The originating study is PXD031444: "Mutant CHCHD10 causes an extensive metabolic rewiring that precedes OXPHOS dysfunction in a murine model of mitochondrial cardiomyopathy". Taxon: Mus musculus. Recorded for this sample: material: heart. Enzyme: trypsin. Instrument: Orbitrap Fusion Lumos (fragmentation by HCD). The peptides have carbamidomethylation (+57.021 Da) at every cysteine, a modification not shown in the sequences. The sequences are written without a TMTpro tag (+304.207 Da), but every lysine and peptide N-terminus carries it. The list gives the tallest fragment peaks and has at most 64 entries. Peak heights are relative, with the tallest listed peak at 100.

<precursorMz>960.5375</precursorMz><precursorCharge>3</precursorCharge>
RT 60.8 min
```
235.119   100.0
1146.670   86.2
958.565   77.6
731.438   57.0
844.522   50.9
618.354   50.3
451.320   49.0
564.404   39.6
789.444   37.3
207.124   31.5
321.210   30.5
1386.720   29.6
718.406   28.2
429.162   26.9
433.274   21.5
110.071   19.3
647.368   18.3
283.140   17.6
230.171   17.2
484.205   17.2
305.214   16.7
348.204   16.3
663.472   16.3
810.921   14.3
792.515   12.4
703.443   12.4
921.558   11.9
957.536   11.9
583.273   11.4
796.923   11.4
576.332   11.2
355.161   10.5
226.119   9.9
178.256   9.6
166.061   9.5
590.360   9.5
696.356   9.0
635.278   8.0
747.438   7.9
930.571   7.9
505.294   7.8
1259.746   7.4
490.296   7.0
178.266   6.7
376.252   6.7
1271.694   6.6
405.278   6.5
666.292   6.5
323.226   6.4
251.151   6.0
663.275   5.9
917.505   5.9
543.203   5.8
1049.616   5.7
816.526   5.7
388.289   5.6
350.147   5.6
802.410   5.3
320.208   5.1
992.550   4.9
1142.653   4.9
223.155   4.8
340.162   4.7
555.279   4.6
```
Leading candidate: QGQIINPSEDPHLPQEEVLK
Assignment confidence: 0.90
Mods: only the fixed ones; Monoisotopic mass: 2878.5686 Da; Matched intensity: 76%; Cleavages seen: 17 of 19; Stretches of unproven order: P7-S8, P11-H12
Identified fragments: 451.320 y1 +K | 564.404 y2 +L | 663.472 y3 +V | 792.515 y4 +E | 921.558 y5 +E | 1049.616 y6 +Q | 1146.670 y7 +P | 1259.746 y8 +L | 747.438 y10++ +PH | 433.274 b1 +Q | 490.296 b2 +G | 618.354 b3 +Q | 731.438 b4 +I | 844.522 b5 +I | 958.565 b6 +N | 1142.653 b8 +PS | 1271.694 b9 +E | 1386.720 b10 +D | 810.921 b12++ +PH | 802.410 b12-NH3++ | 405.278 a1 | 590.360 a3 | 703.443 a4 | 816.526 a5 | 930.571 a6 | 207.124 internal PH-CO | 223.155 internal HL-CO | 226.119 internal PQ | 235.119 internal PH | 251.151 internal HL | 348.204 internal PHL | 350.147 internal DPH | 355.161 internal PQE | 429.162 internal PSED | 484.205 internal PQEE | 583.273 internal PQEEV | 663.275 internal PSEDPH | 696.356 internal PQEEVL | 110.071 immonium H | 305.214 tag ion